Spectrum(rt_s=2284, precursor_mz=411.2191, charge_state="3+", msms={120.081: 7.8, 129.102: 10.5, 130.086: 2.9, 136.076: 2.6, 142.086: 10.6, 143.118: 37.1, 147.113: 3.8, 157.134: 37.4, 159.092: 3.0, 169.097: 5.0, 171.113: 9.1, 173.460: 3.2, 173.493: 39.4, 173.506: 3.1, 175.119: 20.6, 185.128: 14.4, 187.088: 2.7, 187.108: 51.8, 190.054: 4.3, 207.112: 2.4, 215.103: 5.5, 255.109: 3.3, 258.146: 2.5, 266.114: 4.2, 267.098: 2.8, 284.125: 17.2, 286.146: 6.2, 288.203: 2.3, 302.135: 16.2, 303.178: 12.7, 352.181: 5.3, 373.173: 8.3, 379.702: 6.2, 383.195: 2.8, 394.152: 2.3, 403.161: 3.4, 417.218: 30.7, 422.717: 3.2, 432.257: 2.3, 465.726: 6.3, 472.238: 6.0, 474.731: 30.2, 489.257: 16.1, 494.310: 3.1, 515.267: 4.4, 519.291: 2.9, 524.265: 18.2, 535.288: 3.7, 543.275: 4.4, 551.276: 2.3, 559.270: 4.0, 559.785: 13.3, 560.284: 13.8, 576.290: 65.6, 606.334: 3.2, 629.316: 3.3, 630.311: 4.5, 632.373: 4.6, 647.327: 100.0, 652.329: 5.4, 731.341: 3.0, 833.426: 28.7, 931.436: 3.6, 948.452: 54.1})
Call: LAVDK[Carboxymethyl]ASWQR, 0.75
Annotated peaks:
647.327,y5
576.290,y4
948.452,y7
187.108,internal-VD-CO
157.134,a2
143.118,internal-AV-CO
417.218,y6 2+
474.731,y7 2+
833.426,y6
175.119,y1
524.265,y8 2+
302.135,internal-DK[Carboxymethyl]
489.257,y3
185.128,b2
560.284,y9 2+ iso1
559.785,y9 2+
303.178,y2
171.113,internal-AV
373.173,internal-DK[Carboxymethyl]A
465.726,y7-H2O 2+
472.238,internal-AVDK[Carboxymethyl]
215.103,internal-VD
931.436,y7-NH3
629.316,y5-H2O
159.092,immonium W
258.146,internal-K[Carboxymethyl]A
551.276,y9-NH3 2+

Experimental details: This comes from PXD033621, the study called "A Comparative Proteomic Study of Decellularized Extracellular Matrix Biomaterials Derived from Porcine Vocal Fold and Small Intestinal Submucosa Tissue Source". The sample was prepared from Sus scrofa. Sample conditions: material: vocal fold; treatment: native (not decellularized). Protease used: trypsin. Instrument for these spectra: Orbitrap Fusion.